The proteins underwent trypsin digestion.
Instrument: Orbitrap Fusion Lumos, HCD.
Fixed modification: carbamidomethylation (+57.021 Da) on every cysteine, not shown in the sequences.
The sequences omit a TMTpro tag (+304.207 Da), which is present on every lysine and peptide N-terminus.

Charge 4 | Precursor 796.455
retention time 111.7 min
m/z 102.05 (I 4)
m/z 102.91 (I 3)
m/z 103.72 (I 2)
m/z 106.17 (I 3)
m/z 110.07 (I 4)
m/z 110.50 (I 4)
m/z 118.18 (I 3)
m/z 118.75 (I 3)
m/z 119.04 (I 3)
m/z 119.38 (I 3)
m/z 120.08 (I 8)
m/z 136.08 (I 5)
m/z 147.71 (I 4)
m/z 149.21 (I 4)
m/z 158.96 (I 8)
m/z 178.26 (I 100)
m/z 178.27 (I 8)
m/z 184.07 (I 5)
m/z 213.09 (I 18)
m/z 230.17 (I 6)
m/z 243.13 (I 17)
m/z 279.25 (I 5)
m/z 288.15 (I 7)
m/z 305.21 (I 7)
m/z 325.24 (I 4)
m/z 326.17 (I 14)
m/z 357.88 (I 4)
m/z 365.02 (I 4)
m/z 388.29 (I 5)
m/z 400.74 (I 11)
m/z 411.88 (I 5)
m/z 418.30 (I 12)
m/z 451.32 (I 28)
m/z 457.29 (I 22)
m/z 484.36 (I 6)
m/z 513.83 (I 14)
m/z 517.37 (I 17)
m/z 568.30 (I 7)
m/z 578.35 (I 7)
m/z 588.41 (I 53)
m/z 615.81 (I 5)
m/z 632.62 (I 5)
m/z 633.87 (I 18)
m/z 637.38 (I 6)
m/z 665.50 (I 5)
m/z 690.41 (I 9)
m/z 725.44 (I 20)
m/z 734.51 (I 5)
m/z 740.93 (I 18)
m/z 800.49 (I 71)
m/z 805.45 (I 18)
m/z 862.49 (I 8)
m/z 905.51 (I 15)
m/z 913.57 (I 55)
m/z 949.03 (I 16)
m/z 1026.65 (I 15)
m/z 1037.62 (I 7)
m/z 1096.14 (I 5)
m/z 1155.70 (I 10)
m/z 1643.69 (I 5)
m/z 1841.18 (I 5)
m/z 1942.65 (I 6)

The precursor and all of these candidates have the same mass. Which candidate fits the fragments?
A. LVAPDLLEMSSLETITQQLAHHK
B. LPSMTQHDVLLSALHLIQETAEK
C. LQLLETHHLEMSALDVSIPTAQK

LVAPDLLEMSSLETITQQLAHHK, labeled A.

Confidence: 90%
Assignments:
immonium E 102.05
immonium H 110.07
internal PD 213.09
internal LE 243.13
internal SSL 288.15
whole tag 305.21
internal PDL 326.17
b1 418.30
y1 451.32
b2 517.37
internal PDLLE 568.30
b3 588.41
y8++ 633.87
y9++ 690.41
y3 725.44
y10++ 740.93
b5 800.49
y11++ 805.45
y13++ 905.51
b6 913.57
y14++ 949.03
b7 1026.65
y6 1037.62
b8 1155.70